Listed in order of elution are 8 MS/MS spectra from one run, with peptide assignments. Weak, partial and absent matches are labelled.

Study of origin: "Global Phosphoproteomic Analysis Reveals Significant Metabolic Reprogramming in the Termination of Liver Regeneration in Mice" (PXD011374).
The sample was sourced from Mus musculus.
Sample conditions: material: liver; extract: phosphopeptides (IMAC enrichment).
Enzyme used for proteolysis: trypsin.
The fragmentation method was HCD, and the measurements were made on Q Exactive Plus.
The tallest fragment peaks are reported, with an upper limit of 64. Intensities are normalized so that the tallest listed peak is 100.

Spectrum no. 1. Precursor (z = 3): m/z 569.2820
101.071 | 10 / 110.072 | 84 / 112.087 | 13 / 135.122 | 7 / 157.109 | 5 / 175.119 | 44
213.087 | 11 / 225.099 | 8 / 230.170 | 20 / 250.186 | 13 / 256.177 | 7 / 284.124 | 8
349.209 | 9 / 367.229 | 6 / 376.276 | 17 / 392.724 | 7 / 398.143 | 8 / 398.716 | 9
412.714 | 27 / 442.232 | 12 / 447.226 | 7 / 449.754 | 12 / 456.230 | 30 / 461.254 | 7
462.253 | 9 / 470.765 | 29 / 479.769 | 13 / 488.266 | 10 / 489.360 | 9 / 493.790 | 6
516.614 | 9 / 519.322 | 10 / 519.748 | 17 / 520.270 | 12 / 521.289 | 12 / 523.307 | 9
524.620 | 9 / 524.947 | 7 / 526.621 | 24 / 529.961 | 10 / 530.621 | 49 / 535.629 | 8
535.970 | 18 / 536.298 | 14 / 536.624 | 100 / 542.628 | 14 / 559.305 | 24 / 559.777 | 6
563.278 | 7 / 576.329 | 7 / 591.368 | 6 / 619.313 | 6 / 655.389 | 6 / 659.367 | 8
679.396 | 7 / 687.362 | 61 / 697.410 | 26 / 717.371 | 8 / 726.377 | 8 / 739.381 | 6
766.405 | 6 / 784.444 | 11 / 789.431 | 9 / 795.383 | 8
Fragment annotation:
536.62: p-H3PO4 3+
110.07: immonium H
687.36: b5
175.12: y1
456.23: b7 2+
412.71: b6 2+
697.41: y6-H3PO4
559.31: b4
230.17: intact tag
112.09: immonium R-NH3
784.44: y7-H3PO4
488.27: b3
101.07: immonium Q
349.21: y6-H3PO4 2+
659.37: a5
225.10: int(HS)
717.37: b12-H3PO4 2+
795.38: y6
563.28: p-H2O 3+
447.23: b7-H2O 2+
461.25: y8-H3PO4 2+
392.72: y7-H3PO4 2+
157.11: y1-H2O
Call: (+229.16)-GNSAQHSPSS(+79.97)LRR, probability 60%; alternatively (+229.16)-GNSAQHSPS(+79.97)SLRR, probability 35%
Localization is not certain.

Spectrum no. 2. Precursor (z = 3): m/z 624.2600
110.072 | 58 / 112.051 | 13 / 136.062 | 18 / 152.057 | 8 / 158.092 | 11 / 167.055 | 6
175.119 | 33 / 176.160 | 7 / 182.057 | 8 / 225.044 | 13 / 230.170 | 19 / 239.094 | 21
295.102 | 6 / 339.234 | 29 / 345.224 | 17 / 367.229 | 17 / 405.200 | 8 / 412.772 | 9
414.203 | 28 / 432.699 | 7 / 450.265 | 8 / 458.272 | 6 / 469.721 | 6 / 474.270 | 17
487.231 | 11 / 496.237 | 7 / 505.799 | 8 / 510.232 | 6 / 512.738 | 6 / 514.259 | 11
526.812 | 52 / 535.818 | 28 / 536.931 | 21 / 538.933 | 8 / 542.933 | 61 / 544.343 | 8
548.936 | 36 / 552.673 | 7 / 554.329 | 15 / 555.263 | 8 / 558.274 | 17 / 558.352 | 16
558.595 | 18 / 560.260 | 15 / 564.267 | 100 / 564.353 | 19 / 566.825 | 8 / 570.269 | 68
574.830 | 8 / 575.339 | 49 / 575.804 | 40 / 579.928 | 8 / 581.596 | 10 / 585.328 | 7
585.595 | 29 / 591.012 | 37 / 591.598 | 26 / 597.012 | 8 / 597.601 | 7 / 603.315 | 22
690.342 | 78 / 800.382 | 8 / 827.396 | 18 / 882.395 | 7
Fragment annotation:
690.34: y6
110.07: immonium H
175.12: y1
339.23: a1
414.20: y7 2+
591.60: p-H3PO4 3+
603.32: y5
230.17: intact tag
827.40: y7
345.22: y3
474.27: y4
367.23: b1
514.26: b2
158.09: y1-NH3
405.20: y7-H2O 2+
450.27: b2-CH4SO
469.72: y8-H2O 2+
Call: (+229.16)-HM(+15.99)S(+79.97)SM(+15.99)EHSEEGLR, probability 70%; alternatively (+229.16)-HM(+15.99)SS(+79.97)M(+15.99)EHSEEGLR, probability 30%
Localization is not certain.

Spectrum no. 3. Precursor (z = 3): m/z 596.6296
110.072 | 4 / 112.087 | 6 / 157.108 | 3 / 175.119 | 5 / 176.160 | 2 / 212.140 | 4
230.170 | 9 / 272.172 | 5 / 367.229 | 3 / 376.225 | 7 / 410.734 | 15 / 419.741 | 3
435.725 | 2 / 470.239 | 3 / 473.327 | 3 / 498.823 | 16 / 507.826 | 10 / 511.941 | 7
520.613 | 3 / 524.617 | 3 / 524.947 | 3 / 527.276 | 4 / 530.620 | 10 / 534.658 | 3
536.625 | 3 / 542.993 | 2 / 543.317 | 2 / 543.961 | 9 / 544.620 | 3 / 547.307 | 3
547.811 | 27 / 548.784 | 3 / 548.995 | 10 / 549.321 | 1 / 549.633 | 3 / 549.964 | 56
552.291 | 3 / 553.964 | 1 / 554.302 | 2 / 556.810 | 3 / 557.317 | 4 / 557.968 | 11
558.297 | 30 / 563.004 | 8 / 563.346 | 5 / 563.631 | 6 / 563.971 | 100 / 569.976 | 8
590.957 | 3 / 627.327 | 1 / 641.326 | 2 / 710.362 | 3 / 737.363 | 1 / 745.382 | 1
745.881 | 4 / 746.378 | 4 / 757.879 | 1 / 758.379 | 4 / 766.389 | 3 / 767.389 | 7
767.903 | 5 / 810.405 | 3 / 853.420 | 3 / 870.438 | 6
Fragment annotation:
563.97: p-H3PO4 3+
410.73: b5-H3PO4 2+
230.17: intact tag
376.23: b4 2+
112.09: immonium R-NH3
870.44: y7
175.12: y1
272.17: y2
110.07: immonium H
557.32: y4
157.11: y1-H2O
590.96: p-NH3 3+
367.23: b1
853.42: y7-NH3
470.24: y8-H3PO4 2+
435.73: y7 2+
627.33: y5-NH3
Call: (+229.16)-HLDRS(+79.97)PESERPR, probability 99%

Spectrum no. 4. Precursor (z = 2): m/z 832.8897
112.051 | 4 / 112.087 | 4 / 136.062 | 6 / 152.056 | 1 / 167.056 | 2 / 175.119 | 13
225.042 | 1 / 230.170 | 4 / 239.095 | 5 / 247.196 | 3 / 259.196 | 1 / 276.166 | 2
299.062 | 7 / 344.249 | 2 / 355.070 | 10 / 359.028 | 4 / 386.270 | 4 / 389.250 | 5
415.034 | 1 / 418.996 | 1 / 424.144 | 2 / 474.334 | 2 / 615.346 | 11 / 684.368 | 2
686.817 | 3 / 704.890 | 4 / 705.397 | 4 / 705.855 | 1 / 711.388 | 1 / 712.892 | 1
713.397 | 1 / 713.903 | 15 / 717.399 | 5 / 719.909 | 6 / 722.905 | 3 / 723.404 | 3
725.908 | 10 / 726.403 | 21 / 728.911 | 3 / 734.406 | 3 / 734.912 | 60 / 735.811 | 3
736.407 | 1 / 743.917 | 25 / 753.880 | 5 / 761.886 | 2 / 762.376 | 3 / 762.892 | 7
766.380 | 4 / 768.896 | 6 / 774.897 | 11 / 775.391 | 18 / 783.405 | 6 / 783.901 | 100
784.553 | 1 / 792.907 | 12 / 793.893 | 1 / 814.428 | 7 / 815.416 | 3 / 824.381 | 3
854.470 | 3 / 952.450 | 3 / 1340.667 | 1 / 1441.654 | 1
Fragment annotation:
783.90: p-H3PO4 2+
175.12: y1
615.35: y5
389.25: y3
230.17: intact tag
112.09: immonium R-NH3
386.27: b1
824.38: p-NH3 2+
952.45: b6-H3PO4
684.37: y6-H3PO4
276.17: y2
Call: (+229.16)-RSSRS(+79.97)S(+79.97)PELTR, probability 35%; alternatively (+229.16)-RS(+79.97)SRSS(+79.97)PELTR, probability 30%; alternatively (+229.16)-RSS(+79.97)RSS(+79.97)PELTR, probability 25%
Localization is not certain.

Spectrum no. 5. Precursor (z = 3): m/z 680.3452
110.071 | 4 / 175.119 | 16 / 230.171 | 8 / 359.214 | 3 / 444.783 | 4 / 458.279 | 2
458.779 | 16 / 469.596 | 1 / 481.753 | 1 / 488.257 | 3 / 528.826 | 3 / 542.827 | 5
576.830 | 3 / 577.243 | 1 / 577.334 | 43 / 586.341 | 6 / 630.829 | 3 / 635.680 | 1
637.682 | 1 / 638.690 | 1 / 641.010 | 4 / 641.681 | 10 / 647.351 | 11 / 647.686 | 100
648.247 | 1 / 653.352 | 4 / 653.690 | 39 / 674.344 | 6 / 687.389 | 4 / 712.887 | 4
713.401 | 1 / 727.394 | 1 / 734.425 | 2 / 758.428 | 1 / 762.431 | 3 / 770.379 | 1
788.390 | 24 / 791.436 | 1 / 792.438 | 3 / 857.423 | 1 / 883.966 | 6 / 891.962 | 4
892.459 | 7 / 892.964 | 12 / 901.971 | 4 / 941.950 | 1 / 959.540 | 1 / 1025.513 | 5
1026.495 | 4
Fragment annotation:
647.69: p-H3PO4 3+
577.33: b7-H3PO4 2+
788.39: y7
175.12: y1
458.78: b4 2+
230.17: intact tag
883.97: b13-H3PO4 2+
674.34: p-H2O 3+
542.83: b6 2+
488.26: b2
762.43: b11-H3PO4 2+
359.21: b1
770.38: y7-H2O
Call: (+229.16)-EEAK(+229.16)PAS(+79.97)PSSVQDR, probability 98%

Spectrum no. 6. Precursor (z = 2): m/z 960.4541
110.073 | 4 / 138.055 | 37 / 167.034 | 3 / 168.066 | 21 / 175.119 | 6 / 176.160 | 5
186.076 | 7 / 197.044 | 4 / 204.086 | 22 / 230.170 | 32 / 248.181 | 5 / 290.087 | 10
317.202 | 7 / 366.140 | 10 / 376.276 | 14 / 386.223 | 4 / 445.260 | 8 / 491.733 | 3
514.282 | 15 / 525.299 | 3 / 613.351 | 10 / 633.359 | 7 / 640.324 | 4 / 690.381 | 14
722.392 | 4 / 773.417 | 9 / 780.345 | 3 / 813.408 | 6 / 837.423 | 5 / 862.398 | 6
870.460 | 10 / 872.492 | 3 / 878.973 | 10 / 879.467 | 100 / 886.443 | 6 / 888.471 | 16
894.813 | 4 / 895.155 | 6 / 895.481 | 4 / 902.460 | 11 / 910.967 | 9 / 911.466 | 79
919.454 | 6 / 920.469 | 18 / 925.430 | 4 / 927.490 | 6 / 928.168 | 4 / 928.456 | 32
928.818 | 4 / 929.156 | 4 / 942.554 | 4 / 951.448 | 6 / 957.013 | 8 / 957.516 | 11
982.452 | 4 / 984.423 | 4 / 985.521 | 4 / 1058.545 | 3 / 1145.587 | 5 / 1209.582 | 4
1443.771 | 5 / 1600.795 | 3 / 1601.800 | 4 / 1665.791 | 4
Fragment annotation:
911.47: p-H3PO4 2+
230.17: intact tag
928.46: p-CH4SO 2+
514.28: b3-H3PO4
690.38: y4
376.28: y1
613.35: b4-H3PO4
773.42: y5-CH4SO
445.26: b2
317.20: b1
633.36: y3
886.44: b7-H3PO4
919.45: y6-NH3
951.45: p-H2O 2+
1145.59: y9-CH4SO
837.42: y5
984.42: b7
1209.58: y9
985.52: b8-H3PO4
780.35: b5-H2O
872.49: y6-CH4SO
1058.55: y8-CH4SO
Call: (+229.16)-SQS(+79.97)VSGEVM(+15.99)GPC(+57.02)K(+229.16), probability 99%

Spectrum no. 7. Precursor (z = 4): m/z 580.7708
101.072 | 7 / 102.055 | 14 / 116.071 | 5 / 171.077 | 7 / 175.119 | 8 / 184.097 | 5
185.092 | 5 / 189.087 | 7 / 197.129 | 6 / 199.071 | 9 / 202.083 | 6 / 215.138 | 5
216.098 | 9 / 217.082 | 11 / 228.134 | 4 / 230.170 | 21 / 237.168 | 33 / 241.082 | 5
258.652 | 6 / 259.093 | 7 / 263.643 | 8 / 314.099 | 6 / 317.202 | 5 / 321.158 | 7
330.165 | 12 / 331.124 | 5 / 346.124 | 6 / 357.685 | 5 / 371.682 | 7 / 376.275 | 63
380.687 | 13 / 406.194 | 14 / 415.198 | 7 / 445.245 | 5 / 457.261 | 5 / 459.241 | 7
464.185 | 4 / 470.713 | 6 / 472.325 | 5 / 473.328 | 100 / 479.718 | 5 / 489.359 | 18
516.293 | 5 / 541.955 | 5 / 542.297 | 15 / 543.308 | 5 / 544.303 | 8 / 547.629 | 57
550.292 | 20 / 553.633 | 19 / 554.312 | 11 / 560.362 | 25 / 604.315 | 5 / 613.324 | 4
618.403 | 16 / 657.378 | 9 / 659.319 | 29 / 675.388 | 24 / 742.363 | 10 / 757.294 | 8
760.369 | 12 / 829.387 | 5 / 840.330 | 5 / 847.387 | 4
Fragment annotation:
473.33: y2
376.28: y1
237.17: y2 2+
659.32: b5-H3PO4
560.36: y3
675.39: y4
230.17: intact tag
102.06: immonium E
760.37: b6-H3PO4
217.08: int(DT)
199.07: int(DT-H2O)
216.10: int(SQ)
657.38: y4-H2O
757.29: b5
101.07: immonium Q
259.09: int(EE)
171.08: int(TS-H2O)
189.09: int(TS)
346.12: int(SEE)
202.08: int(NS)
331.12: int(SQD)
317.20: b1
840.33: b6-H2O
185.09: int(SP)
457.26: b3-H3PO4
241.08: int(EE-H2O)
228.13: int(LN)
Call: (+229.16)-SAS(+79.97)SDTSEELNSQDSPK(+229.16), probability 80%; alternatively (+229.16)-SASS(+79.97)DTSEELNSQDSPK(+229.16), probability 15%
Localization is not certain.

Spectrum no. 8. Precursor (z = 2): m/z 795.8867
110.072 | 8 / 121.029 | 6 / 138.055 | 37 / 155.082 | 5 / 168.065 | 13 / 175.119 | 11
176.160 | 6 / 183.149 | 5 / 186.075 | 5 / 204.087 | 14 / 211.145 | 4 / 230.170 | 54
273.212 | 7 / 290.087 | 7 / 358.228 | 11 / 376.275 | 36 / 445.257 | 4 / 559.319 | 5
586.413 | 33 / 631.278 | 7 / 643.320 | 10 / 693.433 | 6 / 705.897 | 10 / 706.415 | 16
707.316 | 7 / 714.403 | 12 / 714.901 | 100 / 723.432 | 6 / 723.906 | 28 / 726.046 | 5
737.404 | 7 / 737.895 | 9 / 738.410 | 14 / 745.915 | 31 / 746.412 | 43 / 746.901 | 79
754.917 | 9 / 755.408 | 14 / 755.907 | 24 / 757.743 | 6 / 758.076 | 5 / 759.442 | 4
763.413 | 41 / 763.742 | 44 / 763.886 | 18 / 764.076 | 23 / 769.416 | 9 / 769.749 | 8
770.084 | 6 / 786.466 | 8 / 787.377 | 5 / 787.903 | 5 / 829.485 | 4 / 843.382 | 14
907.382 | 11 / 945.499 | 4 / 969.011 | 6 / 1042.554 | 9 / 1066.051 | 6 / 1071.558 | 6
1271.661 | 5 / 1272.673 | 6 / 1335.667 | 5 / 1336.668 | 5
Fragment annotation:
746.90: p-H3PO4 2+
230.17: intact tag
376.28: y1
586.41: y3
763.89: p-CH4SO 2+
907.38: b6-H3PO4
358.23: b1
643.32: b4-CH4SO
786.47: y5-H3PO4
707.32: b4
787.38: p-NH3 2+
445.26: b2
Call: (+229.16)-QSM(+15.99)DMS(+79.97)PIK(+229.16), probability 98%